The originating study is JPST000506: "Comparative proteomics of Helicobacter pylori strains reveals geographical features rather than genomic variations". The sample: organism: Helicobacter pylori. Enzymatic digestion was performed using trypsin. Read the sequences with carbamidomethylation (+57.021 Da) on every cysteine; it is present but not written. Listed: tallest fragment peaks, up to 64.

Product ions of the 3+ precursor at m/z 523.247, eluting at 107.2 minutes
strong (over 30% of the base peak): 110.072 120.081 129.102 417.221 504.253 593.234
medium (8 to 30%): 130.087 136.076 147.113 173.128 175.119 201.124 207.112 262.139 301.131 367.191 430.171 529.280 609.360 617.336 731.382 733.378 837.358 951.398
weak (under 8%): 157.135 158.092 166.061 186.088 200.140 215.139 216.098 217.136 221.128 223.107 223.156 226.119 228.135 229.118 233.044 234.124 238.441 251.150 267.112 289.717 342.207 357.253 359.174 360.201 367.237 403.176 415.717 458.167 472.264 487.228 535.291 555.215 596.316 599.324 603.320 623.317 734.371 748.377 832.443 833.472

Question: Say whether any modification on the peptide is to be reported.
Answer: Negative.

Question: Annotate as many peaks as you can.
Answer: 175.119 y1 | 360.201 y3 | 417.221 y4 | 504.253 y5 | 617.336 y6 | 731.382 y7 | 301.131 b2 | 430.171 b3 | 593.234 b4 | 837.358 b6 | 951.398 b7 | 158.092 y1-NH3 | 487.228 y5-NH3 | 599.324 y6-H2O | 173.128 internal LS-CO | 186.088 internal GQ | 200.140 internal NL-CO | 201.124 internal LS | 228.135 internal NL | 267.112 internal HE | 359.174 internal PFN | 110.072 immonium H | 120.081 immonium F | 136.076 immonium Y

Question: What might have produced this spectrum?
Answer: YHEYPFNLSGGQR - 99%